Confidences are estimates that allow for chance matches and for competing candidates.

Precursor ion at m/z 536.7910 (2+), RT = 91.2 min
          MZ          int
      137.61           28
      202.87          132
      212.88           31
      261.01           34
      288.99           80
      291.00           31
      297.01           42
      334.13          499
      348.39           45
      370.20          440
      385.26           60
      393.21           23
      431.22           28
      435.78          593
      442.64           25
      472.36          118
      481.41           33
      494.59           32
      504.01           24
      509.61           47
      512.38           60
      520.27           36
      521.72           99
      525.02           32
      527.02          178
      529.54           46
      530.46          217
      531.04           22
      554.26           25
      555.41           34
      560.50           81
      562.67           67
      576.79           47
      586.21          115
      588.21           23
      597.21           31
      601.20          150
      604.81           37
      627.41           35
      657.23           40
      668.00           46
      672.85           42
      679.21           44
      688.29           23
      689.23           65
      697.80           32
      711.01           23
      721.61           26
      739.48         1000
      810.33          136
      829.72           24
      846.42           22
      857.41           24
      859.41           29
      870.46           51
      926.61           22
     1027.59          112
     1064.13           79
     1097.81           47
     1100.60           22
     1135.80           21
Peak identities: 385.26 is y3, 472.36 is y4, 739.48 is y7, 370.20 is y7^2+, 435.78 is y8^2+, 334.13 is b3, 431.22 is b4, 601.20 is b6, 688.29 is b7
Rank 1: MAMPVASPLR, 99%
Modifications: none
Elemental formula: C46H81N13O12S2
Backbone bonds with an ion: 5 of 9
Species: Desulfonema magnum
Precursor neutral mass: 1071.567 Da
Residues the ladder does not order: M1-A2, V5-A6, P8-R10

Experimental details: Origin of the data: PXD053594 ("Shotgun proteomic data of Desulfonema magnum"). This one is from Desulfonema magnum str. Montpellier. The study asks how the sulfate-reducing Desulfobacteraceae family achieves its broad substrate range, using proteogenomics of six representative species grown on many substrates. This dataset holds shotgun proteomes of Desulfonema magnum cells grown with different single organic substrates (aliphatic acids and aromatic compounds), one run per substrate here. Sample conditions: material: cells; medium: malate; extract: whole-cell lysate, in-solution tryptic digest (shotgun). The digestion used trypsin. Run on Bruker Daltonics amaZon series. Fragment masses are of low resolution, good to about 0.5 m/z.